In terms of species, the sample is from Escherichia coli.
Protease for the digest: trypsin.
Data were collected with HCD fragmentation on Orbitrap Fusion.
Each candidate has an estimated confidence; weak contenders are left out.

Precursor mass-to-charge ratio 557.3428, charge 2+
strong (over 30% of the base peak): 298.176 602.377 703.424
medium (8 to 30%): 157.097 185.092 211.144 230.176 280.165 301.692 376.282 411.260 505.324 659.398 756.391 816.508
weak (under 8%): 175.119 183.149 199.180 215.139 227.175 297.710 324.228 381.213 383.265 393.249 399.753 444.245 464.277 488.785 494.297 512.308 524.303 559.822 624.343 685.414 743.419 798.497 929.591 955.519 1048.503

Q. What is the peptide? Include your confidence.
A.
- SPLLTPEK(tmt), probability 99%

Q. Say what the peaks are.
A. a2 at 157.097, int(PL-CO) at 183.149, b2 at 185.092, int(LL-CO) at 199.180, int(PL) at 211.144, int(LT) at 215.139, int(LL) at 227.175, b3-H2O at 280.165, b3 at 298.176, int(PLL) at 324.228, y1 at 376.282, a4 at 383.265, b4-H2O at 393.249, y5-H2O++ at 399.753, b4 at 411.260, b5-H2O at 494.297, y2 at 505.324, b5 at 512.308, y3 at 602.377, y4-H2O at 685.414, y4 at 703.424, y5-H2O at 798.497, y5 at 816.508, y6 at 929.591

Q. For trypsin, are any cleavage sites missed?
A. Missed sites: 0.

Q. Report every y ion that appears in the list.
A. y1, y2, y3, y4, y5 and y6.

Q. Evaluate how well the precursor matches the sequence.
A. theoretical_mz=557.3395; error=+5.9 ppm.